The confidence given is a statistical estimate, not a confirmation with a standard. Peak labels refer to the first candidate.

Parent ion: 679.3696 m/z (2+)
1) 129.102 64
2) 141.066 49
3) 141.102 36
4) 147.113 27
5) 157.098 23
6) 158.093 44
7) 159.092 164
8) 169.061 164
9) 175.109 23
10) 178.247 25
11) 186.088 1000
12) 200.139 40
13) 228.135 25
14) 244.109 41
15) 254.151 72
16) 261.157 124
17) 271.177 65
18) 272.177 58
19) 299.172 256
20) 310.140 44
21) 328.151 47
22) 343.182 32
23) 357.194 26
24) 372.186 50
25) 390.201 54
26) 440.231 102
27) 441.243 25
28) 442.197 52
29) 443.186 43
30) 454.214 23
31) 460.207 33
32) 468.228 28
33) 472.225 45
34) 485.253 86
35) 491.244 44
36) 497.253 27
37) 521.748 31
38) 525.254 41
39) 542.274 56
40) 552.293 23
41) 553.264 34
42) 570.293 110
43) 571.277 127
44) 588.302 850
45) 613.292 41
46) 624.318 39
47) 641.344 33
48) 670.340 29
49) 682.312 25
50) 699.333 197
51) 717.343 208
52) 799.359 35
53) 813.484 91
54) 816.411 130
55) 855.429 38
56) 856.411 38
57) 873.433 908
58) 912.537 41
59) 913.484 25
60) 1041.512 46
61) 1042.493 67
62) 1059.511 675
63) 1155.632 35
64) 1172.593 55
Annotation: 129.102 (y1-H2O), 147.113 (y1), 175.109 (a2), 813.484 (y9), 912.537 (y10), 1155.632 (y13)
Likeliest peptide: TTGGEVGAVASLAPK (fairly high, 90%)
Chemical formula: C58H100N16O21 | Monoisotopic mass: 1356.7249 Da | Matched intensity: 4% | Cleavages seen: 4 of 14 | Measured neutral mass: 1356.725 Da | Residues whose order the peaks leave open: G3-E5, G7-P14
Probably co-isolated: ANIWGVEPTENK/2 at m/z 679.34, with 186.088 (b2), 261.157 (y2), 299.172 (b3), 390.201 (y3), 485.253 (b4), 491.244 (y4), 542.274 (b5), 588.302 (y5), 641.344 (b6), 717.343 (y6), 816.411 (y7), 873.433 (y8), 1059.511 (y9), 1172.593 (y10)

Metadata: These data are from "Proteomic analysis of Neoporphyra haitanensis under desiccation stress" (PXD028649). Sample from Pyropia haitanensis. Conditions of this sample: material: thalli; treatment: desiccation to 5% relative water content. Protease for the digest: trypsin. Which instrument and fragmentation? Orbitrap Fusion Lumos and HCD.